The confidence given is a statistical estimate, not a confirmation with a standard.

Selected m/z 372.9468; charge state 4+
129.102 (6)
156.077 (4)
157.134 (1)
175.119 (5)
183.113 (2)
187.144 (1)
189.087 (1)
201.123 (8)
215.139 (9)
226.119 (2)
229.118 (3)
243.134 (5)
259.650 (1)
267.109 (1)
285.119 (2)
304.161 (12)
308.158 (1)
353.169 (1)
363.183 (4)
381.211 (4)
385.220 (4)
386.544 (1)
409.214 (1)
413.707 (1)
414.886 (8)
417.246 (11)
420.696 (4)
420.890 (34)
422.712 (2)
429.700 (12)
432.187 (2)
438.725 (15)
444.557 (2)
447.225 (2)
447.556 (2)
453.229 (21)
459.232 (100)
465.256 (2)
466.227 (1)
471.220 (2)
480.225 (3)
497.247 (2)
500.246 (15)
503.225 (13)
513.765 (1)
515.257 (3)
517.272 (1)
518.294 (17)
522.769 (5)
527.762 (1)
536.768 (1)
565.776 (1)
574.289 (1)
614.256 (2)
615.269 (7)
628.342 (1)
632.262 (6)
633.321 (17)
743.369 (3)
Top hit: LDLRDDKDTIER (99%)
Mods: none
Formula: C61H105N19O24
Monoisotopic mass: 1487.7580 Da
Precursor mass error: +0.1 ppm
Matched intensity: 67%
Cleavages seen: 10 of 11
Measured neutral mass: 1487.758 Da
Residues the ladder does not order: R4-D5
Annotated peaks:
| m/z | ion |
|---|---|
| 175.119 | y1 |
| 304.161 | y2 |
| 417.246 | y3 |
| 518.294 | y4 |
| 259.650 | y4 2+ |
| 633.321 | y5 |
| 381.211 | y6 2+ |
| 438.725 | y7 2+ |
| 574.289 | y9 2+ |
| 420.890 | y10 3+ |
| 459.232 | y11 3+ |
| 229.118 | b2 |
| 536.768 | b9 2+ |
| 308.158 | y5-H2O 2+ |
| 565.776 | y9-NH3 2+ |
| 527.762 | b9-H2O 2+ |
| 201.123 | a2 |
| 187.144 | int(TI-CO) |
| 215.139 | int(TI) |
| 243.134 | int(IE) |
| 385.220 | int(DLR) |
| 500.246 | int(DLRD) |
| 515.257 | int(RDDK) |

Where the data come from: Conditions of this sample: run type: standard. Fragmentation: HCD. The peptides are synthetic standards.